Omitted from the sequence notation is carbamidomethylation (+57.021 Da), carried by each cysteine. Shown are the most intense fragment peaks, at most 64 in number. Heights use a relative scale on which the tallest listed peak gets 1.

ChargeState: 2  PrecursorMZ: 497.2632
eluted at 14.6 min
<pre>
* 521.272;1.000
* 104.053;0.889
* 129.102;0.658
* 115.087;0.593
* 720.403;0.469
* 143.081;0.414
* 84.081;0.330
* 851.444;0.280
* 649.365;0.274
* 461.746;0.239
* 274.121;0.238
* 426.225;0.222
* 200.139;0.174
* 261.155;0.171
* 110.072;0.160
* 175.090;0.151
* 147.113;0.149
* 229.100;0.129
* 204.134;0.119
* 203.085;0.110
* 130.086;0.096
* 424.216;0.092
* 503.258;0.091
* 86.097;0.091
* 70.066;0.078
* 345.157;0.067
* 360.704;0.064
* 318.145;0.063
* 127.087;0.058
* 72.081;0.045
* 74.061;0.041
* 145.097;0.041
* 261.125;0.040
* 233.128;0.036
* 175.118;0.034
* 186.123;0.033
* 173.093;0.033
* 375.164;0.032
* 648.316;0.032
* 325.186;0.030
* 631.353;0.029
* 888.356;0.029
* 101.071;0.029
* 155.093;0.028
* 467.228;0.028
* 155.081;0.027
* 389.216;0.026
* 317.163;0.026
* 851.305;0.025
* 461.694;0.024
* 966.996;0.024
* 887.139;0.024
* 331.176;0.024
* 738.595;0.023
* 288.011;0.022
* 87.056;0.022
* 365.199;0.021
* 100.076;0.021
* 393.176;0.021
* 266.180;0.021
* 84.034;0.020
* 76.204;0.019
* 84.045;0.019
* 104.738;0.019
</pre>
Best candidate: AAMAKPYGGK (99%)
Modifications: none
Calculated mass: 992.5113 Da
Precursor error: +0.5 ppm
Cleavages seen: 9 of 9
From protein: Uncharacterized protein (HMP0721_1535, E6MHQ0)
Measured neutral mass: 992.512 Da
Assignments: y5 = 521.272 | immonium M = 104.053 | y1-H2O = 129.102 | a2 = 115.087 | y7 = 720.403 | b2 = 143.081 | immonium K-NH3 = 84.081 | y8 = 851.444 | y6 = 649.365 | y9^2 = 461.746 | b3 = 274.121 | y8^2 = 426.225 | internal-AK = 200.139 | y3 = 261.155 | internal-AM-CO = 175.090 | y1 = 147.113 | y2 = 204.134 | internal-AM = 203.085 | y1-NH3 = 130.086 | y4 = 424.216 | immonium P = 70.066 | b4 = 345.157 | y7^2 = 360.704 | internal-PYG = 318.145 | internal-PY = 261.125 | internal-PY-CO = 233.128 | y2-H2O = 186.123 | internal-PYGG = 375.164 | y6^2 = 325.186 | internal-KPY = 389.216 | a4 = 317.163

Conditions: The study covers Anaerostipes caccae and Pseudoramibacter alactolyticus. Experimental condition: material: cells; time: mid-exponential phase. The protease here was trypsin. Instrument: Q Exactive, HCD.